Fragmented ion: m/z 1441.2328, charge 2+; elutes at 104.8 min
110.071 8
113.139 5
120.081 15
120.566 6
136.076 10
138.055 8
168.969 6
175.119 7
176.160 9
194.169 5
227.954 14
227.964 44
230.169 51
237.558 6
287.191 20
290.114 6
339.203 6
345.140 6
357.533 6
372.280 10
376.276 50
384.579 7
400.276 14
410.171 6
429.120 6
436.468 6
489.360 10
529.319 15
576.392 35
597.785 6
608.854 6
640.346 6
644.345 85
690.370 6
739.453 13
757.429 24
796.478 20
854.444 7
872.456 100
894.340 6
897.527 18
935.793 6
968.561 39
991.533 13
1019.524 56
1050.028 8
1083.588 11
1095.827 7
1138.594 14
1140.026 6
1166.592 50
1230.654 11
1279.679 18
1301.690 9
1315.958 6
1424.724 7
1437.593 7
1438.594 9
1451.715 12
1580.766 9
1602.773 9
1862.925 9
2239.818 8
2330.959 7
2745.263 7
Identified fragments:
- imm. F, 120.08
- imm. Y, 136.08
- intact tag, 230.17
- b1, 287.19
- internal DATG, 345.14
- a2, 372.28
- y1, 376.28
- b2, 400.28
- internal DFF, 410.17
- y2, 489.36
- b3, 529.32
- y3, 576.39
- b4, 644.35
- y4, 739.45
- b5, 757.43
- y5, 796.48
- b6-H2O, 854.44
- b6, 872.46
- y6, 897.53
- y7, 968.56
- a7, 991.53
- b7, 1019.52
- y8, 1083.59
- a8, 1138.59
- b8, 1166.59
- y9, 1230.65
- b9, 1279.68
- y10, 1301.69
- b11, 1451.72
- b12, 1580.77
- y13, 1602.77
- y15, 1862.93
Match: (+229.16)-GIEDLDFFIGDEAFDATGYSIK(+229.16) [99%]
Chemical formula: C127[13C]8H199N25[15N]2O42; Precursor mass error: +1.2 ppm; Share of listed intensity explained: 75%; Bond coverage: 20 of 21; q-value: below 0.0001; From protein: Actin-related protein 3 (Arp3, P32392); Position in protein: 54-75; Order not shown by the fragments: G10-D11

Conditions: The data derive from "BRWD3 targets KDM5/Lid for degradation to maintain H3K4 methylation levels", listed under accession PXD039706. The sample was sourced from Drosophila melanogaster. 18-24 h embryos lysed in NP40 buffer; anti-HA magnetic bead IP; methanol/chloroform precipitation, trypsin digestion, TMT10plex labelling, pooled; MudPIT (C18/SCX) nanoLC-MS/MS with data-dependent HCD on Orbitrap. Sample details: material: embryos; time: 18-24 h after egg laying; extract: anti-HA immunoprecipitation; mixed conditions: BRWD3-HA IP and Oregon-R control IP, 3 replicates each. Digestion was done with trypsin. Recorded with HCD fragmentation (instrument: Orbitrap Fusion).